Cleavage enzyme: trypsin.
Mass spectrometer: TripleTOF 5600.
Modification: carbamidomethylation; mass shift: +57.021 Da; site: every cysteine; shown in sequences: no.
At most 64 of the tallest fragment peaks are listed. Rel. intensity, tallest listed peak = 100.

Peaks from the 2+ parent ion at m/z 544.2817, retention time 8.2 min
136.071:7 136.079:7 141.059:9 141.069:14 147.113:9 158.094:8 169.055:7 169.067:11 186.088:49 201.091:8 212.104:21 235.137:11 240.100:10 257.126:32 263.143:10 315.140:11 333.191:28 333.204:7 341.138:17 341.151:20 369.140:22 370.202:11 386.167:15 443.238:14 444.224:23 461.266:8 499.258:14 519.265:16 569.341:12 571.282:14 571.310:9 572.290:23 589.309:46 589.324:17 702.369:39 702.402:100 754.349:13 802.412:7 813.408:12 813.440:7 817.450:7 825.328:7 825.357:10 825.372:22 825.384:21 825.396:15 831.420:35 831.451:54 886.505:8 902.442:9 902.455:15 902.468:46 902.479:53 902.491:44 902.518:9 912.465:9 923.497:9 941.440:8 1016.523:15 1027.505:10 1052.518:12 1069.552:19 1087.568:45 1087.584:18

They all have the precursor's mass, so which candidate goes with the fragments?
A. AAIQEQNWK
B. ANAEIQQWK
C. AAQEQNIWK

B fits best.

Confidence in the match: very strong
Peaks accounted for:
- y1, 147.113
- y2, 333.191
- y4, 589.309
- y5, 702.402
- y6, 831.451
- y7, 902.468
- y8, 1016.523
- b2, 186.088
- b3, 257.126
- b4, 386.167
- b5, 499.258
- b8, 941.440
- y3-H2O, 443.238
- y3-NH3, 444.224
- y4-NH3, 572.290
- y6-H2O, 813.440
- b3-NH3, 240.100
- b4-NH3, 369.140
- a2, 158.094